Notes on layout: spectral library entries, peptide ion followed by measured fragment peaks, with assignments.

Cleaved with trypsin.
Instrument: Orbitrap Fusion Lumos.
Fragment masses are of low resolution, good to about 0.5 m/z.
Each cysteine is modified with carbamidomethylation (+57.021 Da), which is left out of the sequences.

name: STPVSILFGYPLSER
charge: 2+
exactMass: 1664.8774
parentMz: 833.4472
x: [120.15, 129.04, 169.09, 174.16, 175.12, 183.11, 197.02, 199.16, 201.18, 211.12, 227.14, 242.18, 244.19, 246.19, 266.19, 268.05, 274.14, 275.18, 282.18, 284.17, 338.34, 341.25, 351.12, 361.20, 366.86, 373.14, 379.24, 397.15, 408.39, 418.23, 436.16, 438.26, 444.31, 448.01, 476.24, 496.14, 498.20, 503.93, 510.29, 532.29, 541.36, 549.18, 567.39, 584.27, 600.52, 601.29, 631.52, 637.12, 642.25, 657.35, 668.30, 688.39, 702.42, 737.38, 764.22, 771.50, 789.27, 805.39, 815.29, 821.31, 841.31, 883.42, 968.37, 1281.58]
rel_int: [25, 9, 38, 12, 26, 25, 42, 12, 20, 15, 12, 9, 15, 27, 37, 17, 29, 12, 18, 57, 10, 11, 11, 11, 12, 37, 47, 17, 15, 11, 10, 9, 9, 10, 9, 20, 10, 10, 29, 11, 11, 15, 13, 31, 10, 43, 13, 9, 9, 14, 10, 10, 10, 14, 24, 9, 11, 56, 10, 100, 9, 10, 65, 21]
annotation: [null, null, null, null, "y1", null, null, null, null, null, null, null, null, null, null, "b3-H2O", null, null, null, null, null, null, null, null, null, null, null, null, null, null, null, null, null, null, null, null, null, null, null, null, "y9++", null, null, null, null, "y5", null, null, null, null, null, null, null, null, "y6", null, null, null, null, "y7", null, null, "y8", "y11"]
Certainty: near certain

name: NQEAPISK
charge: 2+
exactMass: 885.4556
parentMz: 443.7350
x: [102.12, 110.14, 115.07, 129.12, 130.11, 132.07, 139.12, 141.16, 147.09, 164.09, 167.17, 169.21, 181.04, 183.19, 184.09, 197.15, 198.15, 199.28, 201.13, 209.06, 211.11, 215.22, 216.14, 217.07, 222.72, 225.16, 226.10, 228.35, 234.15, 240.19, 243.14, 279.09, 280.12, 296.17, 298.17, 310.13, 321.11, 338.12, 339.20, 347.33, 377.93, 397.18, 408.22, 409.22, 418.13, 426.47, 497.30, 498.29, 505.16, 515.27, 516.32, 521.23, 525.42, 612.43, 626.38, 627.41, 636.21, 644.36, 654.36, 737.29, 755.36, 771.39, 772.47, 782.42]
rel_int: [4, 8, 13, 54, 28, 63, 4, 7, 28, 3, 7, 11, 9, 35, 12, 6, 5, 4, 8, 21, 10, 3, 24, 3, 16, 5, 32, 3, 100, 6, 16, 13, 14, 28, 28, 11, 11, 38, 11, 14, 23, 12, 21, 13, 13, 35, 12, 6, 3, 92, 5, 6, 3, 3, 26, 4, 3, 50, 4, 7, 7, 9, 3, 7]
annotation: [null, null, null, "y1-H2O", null, null, null, null, "y1", null, null, null, null, null, null, null, null, null, null, null, null, "a2", "y2-H2O", null, "y4++", "b2-H2O", "b2-NH3", null, "y2", null, "b2", null, null, null, null, null, null, null, null, "y3", null, null, null, null, null, null, "y5-H2O", null, null, "y5", "y5 isotope", null, null, null, "y6-H2O", null, "b6-NH3", "y6", null, null, "y7-NH3", null, null, null]
Certainty: near certain

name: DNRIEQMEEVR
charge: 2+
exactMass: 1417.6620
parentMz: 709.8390
x: [102.00, 112.07, 115.16, 116.09, 142.10, 157.10, 158.08, 175.09, 185.04, 193.13, 212.11, 213.09, 230.12, 237.21, 254.10, 257.19, 259.18, 271.17, 274.20, 334.10, 345.25, 352.05, 368.24, 369.21, 386.22, 390.13, 403.24, 437.14, 454.10, 464.91, 473.37, 482.18, 500.08, 513.29, 532.22, 586.74, 595.31, 628.28, 635.12, 643.74, 652.30, 663.23, 679.23, 692.68, 701.28, 756.35, 767.86, 769.47, 772.30, 773.32, 774.20, 791.34, 792.28, 831.59, 859.42, 870.28, 887.32, 901.37, 902.29, 920.38, 1145.39]
rel_int: [1, 2, 1, 1, 1, 1, 4, 17, 1, 2, 1, 1, 2, 1, 3, 4, 1, 1, 34, 1, 2, 3, 1, 6, 5, 1, 7, 2, 1, 1, 1, 2, 1, 4, 4, 2, 3, 7, 3, 11, 100, 4, 3, 2, 14, 5, 1, 1, 1, 2, 2, 12, 1, 1, 1, 1, 4, 2, 2, 9, 1]
annotation: [null, null, null, null, null, null, "y1-NH3", "y1", null, null, null, null, "b2", null, null, "y2-NH3", null, null, "y2", null, null, null, null, "b3-NH3", null, null, "y3", null, null, null, null, null, null, null, "y4", null, "y9++", "b5", null, "y10-H2O++ or y10-NH3++", "y10++", "y5", null, null, null, "b6", null, null, null, "y6-H2O", null, "y6", "y6 isotope", null, null, null, "b7", null, "y7-H2O", "y7", null]
Certainty: near certain

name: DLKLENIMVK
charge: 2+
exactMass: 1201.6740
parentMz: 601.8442
x: [104.11, 110.08, 120.12, 129.12, 130.09, 136.09, 147.11, 175.11, 183.12, 193.13, 194.21, 197.17, 201.14, 211.17, 228.16, 229.16, 235.16, 242.21, 244.14, 246.19, 285.09, 305.14, 311.20, 322.20, 339.15, 340.34, 357.18, 359.12, 377.26, 399.25, 433.15, 435.31, 452.27, 468.15, 470.22, 479.27, 487.79, 490.40, 544.33, 546.27, 563.29, 564.30, 570.39, 598.42, 599.33, 604.38, 659.36, 668.34, 678.30, 679.43, 696.35, 711.35, 713.35, 715.38, 729.40, 733.35, 789.75, 791.42, 792.39, 826.36, 828.47, 838.13, 846.44, 974.54]
rel_int: [7, 11, 4, 100, 17, 12, 27, 7, 9, 9, 4, 4, 33, 5, 5, 6, 4, 5, 5, 19, 4, 5, 4, 6, 6, 4, 17, 4, 15, 4, 5, 6, 6, 6, 17, 9, 30, 6, 9, 3, 12, 8, 5, 8, 7, 10, 10, 4, 14, 11, 4, 4, 9, 4, 5, 29, 3, 8, 6, 10, 16, 7, 51, 8]
annotation: ["imm M", null, null, "y1-H2O", null, null, "y1", null, null, null, null, null, "a2", "b2-H2O", "y2-H2O", null, null, null, null, "y2", null, null, null, null, "b3-H2O", null, "b3", null, "y3", null, null, null, "b4-H2O", null, "b4", null, "y8++", "y4", "y9++", null, null, null, null, null, "b5", "y5", null, null, null, null, "b6-NH3", null, "b6", "y6-H2O", null, "y6", null, null, null, "b7", "y7-H2O", null, "y7", "y8"]
Certainty: near certain